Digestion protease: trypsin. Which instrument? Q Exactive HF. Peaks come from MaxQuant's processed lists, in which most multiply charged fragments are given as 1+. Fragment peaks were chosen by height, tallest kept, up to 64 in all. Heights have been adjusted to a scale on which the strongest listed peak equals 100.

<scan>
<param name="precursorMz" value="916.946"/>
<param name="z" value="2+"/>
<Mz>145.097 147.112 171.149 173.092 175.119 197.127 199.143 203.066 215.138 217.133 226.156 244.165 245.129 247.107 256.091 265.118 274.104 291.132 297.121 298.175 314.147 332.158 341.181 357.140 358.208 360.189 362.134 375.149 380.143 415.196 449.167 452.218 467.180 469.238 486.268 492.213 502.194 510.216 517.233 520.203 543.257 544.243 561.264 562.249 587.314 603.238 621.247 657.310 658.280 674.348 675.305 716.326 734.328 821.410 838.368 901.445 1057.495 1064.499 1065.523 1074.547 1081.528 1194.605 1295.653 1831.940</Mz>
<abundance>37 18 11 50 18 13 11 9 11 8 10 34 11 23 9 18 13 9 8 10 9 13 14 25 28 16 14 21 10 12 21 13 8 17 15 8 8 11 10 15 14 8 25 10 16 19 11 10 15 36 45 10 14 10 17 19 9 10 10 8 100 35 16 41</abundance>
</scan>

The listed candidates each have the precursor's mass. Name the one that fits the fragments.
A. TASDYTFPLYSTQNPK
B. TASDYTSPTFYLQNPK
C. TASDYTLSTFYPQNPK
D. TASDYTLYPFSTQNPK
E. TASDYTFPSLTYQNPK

D, namely TASDYTLYPFSTQNPK.

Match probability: 0.90
Assigned peaks: 147.112 y1, 244.165 y2, 358.208 y3, 486.268 y4, 587.314 y5, 674.348 y6, 821.410 y7, 1081.528 y9, 1194.605 y10, 1295.653 y11, 173.092 b2, 375.149 b4, 226.156 y2-H2O, 341.181 y3-NH3, 469.238 y4-NH3, 657.310 y6-NH3, 901.445 y8-NH3, 1064.499 y9-NH3, 357.140 b4-H2O, 520.203 b5-H2O, 621.247 b6-H2O, 734.328 b7-H2O, 145.097 a2, 197.127 int TL-H2O, 203.066 int SD, 215.138 int TL, 217.133 int PF-CO, 245.129 int PF, 247.107 int YT-H2O, 256.091 int ASD-H2O, 265.118 int YT, 274.104 int ASD, 314.147 int PFS-H2O, 332.158 int PFS, 362.134 int DYT-H2O, 380.143 int DYT, 561.264 int PFSTQ, 675.305 int PFSTQN